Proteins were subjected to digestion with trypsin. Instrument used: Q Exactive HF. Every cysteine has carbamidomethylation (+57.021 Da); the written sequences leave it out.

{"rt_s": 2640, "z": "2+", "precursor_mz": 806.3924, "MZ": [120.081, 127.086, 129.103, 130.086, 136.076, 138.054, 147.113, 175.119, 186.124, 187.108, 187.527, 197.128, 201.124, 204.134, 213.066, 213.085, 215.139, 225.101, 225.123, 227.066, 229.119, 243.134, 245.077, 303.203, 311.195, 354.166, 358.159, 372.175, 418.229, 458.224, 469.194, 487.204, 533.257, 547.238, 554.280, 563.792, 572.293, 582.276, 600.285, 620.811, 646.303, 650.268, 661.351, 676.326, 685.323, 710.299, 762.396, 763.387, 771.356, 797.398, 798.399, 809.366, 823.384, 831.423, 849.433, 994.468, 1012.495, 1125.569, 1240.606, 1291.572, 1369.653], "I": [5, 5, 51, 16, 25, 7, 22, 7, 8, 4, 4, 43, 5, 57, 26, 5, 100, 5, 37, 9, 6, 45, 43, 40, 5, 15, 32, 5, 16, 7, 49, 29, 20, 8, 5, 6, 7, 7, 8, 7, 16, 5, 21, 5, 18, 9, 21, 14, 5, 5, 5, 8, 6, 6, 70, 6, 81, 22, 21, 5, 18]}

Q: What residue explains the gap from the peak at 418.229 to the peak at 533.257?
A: Observed difference: 115.028. Matching residue: aspartate (D). Residue mass: 115.027.

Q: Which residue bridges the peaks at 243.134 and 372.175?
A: Observed 129.041, residue mass 129.043, matched to glutamate (E).

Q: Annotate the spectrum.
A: {"y1": 147.113, "y2": 204.134, "y3": 303.203, "y4": 418.229, "y5": 533.257, "y6": 661.351, "y7": 762.396, "y8": 849.433, "y9": 1012.495, "y10": 1125.569, "y11": 1240.606, "y11 2+": 620.811, "y12": 1369.653, "y12 2+": 685.323, "b2": 243.134, "b3": 372.175, "b4": 487.204, "b5": 600.285, "y1-H2O": 129.103, "y1-NH3": 130.086, "y2-H2O": 186.124, "y2-NH3": 187.108, "y8-H2O": 831.423, "y10-H2O 2+": 554.280, "y12-H2O 2+": 676.326, "b2-H2O": 225.123, "b3-H2O": 354.166, "b4-H2O": 469.194, "b5-H2O": 582.276, "b11-H2O": 1291.572, "a2": 215.139, "a5": 572.293, "int(DL-CO)": 201.124, "int(ED-H2O)": 227.066, "int(DL)": 229.119, "int(ED)": 245.077, "int(LED)": 358.159, "int(KDDV)": 458.224, "immonium Y": 136.076}

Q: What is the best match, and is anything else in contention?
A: ELEDLYSTKDDVGK
Certainty: 0.99

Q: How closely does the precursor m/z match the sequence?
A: The calculated m/z is 806.3910, so the error is +1.7 ppm.

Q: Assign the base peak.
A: Ion: a2. m/z: 215.139. Corresponds to the first 2 residues (EL), charge 1+, minus CO.